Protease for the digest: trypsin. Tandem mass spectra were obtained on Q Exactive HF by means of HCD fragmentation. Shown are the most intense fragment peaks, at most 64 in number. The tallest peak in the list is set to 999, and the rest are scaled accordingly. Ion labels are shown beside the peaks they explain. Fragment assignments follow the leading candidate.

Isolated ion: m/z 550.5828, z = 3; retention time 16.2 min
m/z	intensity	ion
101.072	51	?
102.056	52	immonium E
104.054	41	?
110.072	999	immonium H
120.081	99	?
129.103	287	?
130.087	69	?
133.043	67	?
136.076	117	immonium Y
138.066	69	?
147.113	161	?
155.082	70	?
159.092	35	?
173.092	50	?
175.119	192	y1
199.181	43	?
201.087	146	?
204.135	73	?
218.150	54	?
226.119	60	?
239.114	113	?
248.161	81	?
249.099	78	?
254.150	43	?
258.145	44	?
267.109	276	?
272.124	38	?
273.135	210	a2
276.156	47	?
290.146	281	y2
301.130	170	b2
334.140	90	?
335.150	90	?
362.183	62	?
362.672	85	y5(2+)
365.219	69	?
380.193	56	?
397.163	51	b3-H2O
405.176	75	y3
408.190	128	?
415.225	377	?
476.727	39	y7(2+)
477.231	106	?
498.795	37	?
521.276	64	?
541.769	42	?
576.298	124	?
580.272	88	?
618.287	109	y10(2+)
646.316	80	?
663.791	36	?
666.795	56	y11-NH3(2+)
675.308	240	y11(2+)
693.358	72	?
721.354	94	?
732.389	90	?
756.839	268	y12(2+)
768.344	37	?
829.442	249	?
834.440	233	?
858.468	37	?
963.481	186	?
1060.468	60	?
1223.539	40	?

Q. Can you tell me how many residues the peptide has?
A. Its length is 13 residues.

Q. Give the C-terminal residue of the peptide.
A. Arginine, i.e. R.

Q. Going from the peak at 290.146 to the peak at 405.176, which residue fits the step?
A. Taking the difference yields 115.030, in agreement with aspartate (D), residue mass 115.027.

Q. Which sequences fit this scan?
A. HYNGPEVEYRDDR - very high

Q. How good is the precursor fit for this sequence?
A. Expected m/z 550.5816; deviation +2.2 ppm.

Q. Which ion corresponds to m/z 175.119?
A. You are looking at y1 at m/z 175.119, which corresponds to the last residue (R), charge 1+.